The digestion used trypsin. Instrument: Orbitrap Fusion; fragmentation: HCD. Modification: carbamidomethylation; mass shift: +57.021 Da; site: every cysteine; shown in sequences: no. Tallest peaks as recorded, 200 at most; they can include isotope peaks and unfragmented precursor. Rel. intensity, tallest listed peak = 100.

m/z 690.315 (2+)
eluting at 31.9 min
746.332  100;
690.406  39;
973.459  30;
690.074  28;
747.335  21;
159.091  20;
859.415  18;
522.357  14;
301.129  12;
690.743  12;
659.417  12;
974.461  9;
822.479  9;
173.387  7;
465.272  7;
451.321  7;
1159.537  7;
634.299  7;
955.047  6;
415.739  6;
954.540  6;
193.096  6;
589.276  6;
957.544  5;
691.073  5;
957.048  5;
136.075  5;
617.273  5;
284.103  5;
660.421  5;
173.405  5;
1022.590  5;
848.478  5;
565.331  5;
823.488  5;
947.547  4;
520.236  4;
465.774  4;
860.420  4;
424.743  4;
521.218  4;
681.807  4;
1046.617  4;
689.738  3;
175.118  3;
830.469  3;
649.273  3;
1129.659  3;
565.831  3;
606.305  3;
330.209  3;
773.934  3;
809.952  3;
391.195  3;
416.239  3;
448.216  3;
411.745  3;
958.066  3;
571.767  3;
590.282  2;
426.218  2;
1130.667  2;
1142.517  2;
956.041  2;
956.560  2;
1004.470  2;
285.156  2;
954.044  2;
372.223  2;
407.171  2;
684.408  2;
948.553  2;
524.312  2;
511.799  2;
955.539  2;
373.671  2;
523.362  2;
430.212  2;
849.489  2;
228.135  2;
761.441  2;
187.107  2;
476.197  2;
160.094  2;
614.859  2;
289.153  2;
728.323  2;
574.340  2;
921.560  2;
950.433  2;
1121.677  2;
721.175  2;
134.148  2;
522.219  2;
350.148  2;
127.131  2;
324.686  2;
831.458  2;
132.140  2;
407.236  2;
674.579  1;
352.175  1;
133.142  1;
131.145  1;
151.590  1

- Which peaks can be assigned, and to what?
  175.12: y1 +R
391.20: y3 +SE
520.24: y4 +E
649.27: y5 +E
746.33: y6 +P
373.67: y6++
859.42: y7 +L
430.21: y7++
973.46: y8 +N
1159.54: y9 +W
407.17: b3 +GYW
521.22: b4 +N
634.30: b5 +L
728.32: y6-H2O
1142.52: y9-NH3
617.27: b5-NH3
193.10: a2
606.31: a5
681.81: p-NH3++
228.14: int. NL
301.13: int. WN
350.15: int. YW
136.08: imm(Y)
159.09: imm(W)
160.09: imm(W) 13C
522.22: b4 13C
747.34: y6 13C
860.42: y7 13C
974.46: y8 13C

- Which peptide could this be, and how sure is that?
  #1 GYWNLPEESER: near certain

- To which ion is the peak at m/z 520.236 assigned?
  The ion observed at m/z 520.236 is y4. It represents the last 4 residues (ESER), charge 1+.

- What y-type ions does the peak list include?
  y1, y3, y4, y5, y6, y7, y8 and y9.

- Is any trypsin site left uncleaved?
  None.

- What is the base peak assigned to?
  Peak m/z 746.332 -> y6: the last 6 residues (PEESER), charge 1+.